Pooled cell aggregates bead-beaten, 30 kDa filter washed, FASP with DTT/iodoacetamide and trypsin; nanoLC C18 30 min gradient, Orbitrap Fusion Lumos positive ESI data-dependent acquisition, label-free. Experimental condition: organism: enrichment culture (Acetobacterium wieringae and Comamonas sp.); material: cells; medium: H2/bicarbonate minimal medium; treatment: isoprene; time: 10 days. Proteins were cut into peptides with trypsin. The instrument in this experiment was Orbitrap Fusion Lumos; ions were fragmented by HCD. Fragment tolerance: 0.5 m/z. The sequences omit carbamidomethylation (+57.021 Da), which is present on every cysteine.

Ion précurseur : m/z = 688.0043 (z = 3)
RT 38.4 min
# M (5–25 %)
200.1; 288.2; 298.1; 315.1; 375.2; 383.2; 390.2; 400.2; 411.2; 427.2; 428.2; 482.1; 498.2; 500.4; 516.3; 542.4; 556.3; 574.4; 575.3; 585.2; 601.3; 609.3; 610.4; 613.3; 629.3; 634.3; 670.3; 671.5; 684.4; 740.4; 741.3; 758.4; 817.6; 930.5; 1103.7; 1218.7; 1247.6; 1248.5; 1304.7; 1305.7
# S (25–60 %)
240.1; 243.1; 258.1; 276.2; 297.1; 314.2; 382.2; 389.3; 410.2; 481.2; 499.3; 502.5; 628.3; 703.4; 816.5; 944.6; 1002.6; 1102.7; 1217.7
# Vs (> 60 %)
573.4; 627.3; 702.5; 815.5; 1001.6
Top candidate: EQGLAQMSDTGELEAIIEK, probability 99%
Modifications: none | Precursor mass error: -1.2 ppm | Backbone bonds with an ion: 15 of 18 | Measured neutral mass: 2060.991 Da | Residues the ladder does not order: E1-Q2, G3-L4, E18-K19
Marked peaks: b2-H2O 240.1, b2 258.1, y2 276.2, b6^2 314.2, y3 389.3, y3 13C 390.2, b4 428.2, b5 499.3, y4 502.5, y5 573.4, y5 13C 574.4, y11^2 or b6-H2O 609.3, b6 627.3, b6 13C 628.3, y6-H2O 684.4, y6 702.5, y6 13C 703.4, b7-H2O 740.4, b7-NH3 741.3, b7 758.4, y7 815.5, y7 13C 816.5, y8 944.6, y9 1001.6, y9 13C 1002.6, y10 1102.7, y10 13C 1103.7, y11 1217.7, y11 13C 1218.7, b12 1247.6, b12 13C 1248.5, y12 1304.7, y12 13C 1305.7